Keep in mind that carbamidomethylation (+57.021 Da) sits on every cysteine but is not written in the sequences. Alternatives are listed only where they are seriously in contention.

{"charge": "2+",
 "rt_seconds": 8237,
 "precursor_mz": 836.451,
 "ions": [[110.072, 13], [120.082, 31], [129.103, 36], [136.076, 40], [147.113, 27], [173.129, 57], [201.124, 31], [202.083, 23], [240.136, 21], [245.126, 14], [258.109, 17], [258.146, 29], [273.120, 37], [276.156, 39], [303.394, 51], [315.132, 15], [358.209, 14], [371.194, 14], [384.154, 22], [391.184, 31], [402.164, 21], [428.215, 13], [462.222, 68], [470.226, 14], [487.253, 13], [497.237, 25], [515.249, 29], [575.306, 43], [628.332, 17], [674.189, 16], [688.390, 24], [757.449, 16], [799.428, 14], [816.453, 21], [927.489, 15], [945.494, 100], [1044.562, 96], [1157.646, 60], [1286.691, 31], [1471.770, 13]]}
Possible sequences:
* LSGGAELVEQLLAN(deam)EK 99%
Calculated monoisotopic mass: 1670.8727 Da; Intensity explained: 78%; Bonds covered: 13 of 15; Protein match: histidine--tRNA ligase (HisRS, Q8IQX8); Position in protein: 318-333; Measured neutral mass: 1670.887 Da; Stretches of unproven order: L1-S2, G4-A5
Explained peaks:
129.103 → y1-H2O
147.113 → y1
173.129 → a2
201.124 → b2
202.083 → int(SGG)
240.136 → b3-H2O
258.109 → int(EQ)
258.146 → b3
273.120 → int(SGGA)
276.156 → y2
315.132 → int(GGAE)
371.194 → int(EQL)
391.184 → y3
462.222 → y4
487.253 → a6
497.237 → b6-H2O
515.249 → b6
575.306 → y5
628.332 → b7
688.390 → y6
799.428 → y7-NH3
816.453 → y7
927.489 → y8-H2O
945.494 → y8
1044.562 → y9
1157.646 → y10
1286.691 → y11
1471.770 → y14

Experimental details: Source species: Drosophila melanogaster. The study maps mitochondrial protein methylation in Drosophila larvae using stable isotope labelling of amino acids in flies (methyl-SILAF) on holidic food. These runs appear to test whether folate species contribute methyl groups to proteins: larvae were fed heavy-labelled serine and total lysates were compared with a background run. The peptides result from digestion with trypsin. The method of fragmentation was HCD.